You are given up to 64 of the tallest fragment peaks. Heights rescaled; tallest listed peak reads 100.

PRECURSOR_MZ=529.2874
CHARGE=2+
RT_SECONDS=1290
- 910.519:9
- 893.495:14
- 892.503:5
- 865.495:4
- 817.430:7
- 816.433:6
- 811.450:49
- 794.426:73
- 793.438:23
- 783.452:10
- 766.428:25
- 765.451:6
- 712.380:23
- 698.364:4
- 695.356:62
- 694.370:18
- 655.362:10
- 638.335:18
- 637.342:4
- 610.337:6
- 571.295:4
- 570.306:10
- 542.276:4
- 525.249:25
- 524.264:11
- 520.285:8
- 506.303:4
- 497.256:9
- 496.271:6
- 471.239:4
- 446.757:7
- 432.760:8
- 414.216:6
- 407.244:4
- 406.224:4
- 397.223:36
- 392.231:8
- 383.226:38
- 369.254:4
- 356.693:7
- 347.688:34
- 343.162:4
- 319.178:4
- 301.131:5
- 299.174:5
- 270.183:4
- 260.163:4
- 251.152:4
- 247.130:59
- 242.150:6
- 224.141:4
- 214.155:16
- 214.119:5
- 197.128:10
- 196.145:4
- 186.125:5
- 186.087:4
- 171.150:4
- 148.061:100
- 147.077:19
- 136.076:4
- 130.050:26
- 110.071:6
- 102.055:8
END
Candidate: QLYHLGVVE
Posterior probability: 0.99
Molecular formula: C49H76N12O14
Precursor error: -0.1 ppm
Bond coverage: 6 of 8
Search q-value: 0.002
Taxon: Homo sapiens
Observed mass: 1056.560 Da
Stretches of unproven order: Q1-L2, Y3-H4
Matched peaks: 102.06 [imm E], 110.07 [imm H], 130.05 [y1-H2O], 136.08 [imm Y], 148.06 [y1], 214.16 [a2], 224.14 [b2-H2O], 242.15 [b2], 247.13 [y2], 251.15 [int. HL], 270.18 [int. LGV], 301.13 [int. YH], 319.18 [b5-H2O(2+)], 347.69 [b6-H2O(2+)], 356.69 [b6(2+)], 397.22 [b7-H2O(2+)], 406.22 [b7(2+)], 407.24 [int. HLGV], 414.22 [int. LYH], 446.76 [b8-H2O(2+)], 471.24 [int. YHLG], 520.29 [p-H2O(2+)], 524.26 [b4-H2O], 525.25 [b4-NH3], 542.28 [b4], 637.34 [b5-H2O], 638.34 [b5-NH3], 655.36 [b5], 694.37 [b6-H2O], 695.36 [b6-NH3], 712.38 [b6], 783.45 [a7], 793.44 [b7-H2O], 794.43 [b7-NH3], 811.45 [b7], 816.43 [y7], 892.50 [b8-H2O], 893.50 [b8-NH3], 910.52 [b8]

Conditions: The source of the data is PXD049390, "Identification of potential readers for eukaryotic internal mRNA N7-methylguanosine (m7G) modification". Sample organism: Homo sapiens. Sample details: strain: HepG2; material: cell lysate; extract: biotinylated RNA probe streptavidin pull-down; fraction: gel band 01. Protein digestion was performed with trypsin. Instrument for these spectra: Orbitrap Fusion Lumos.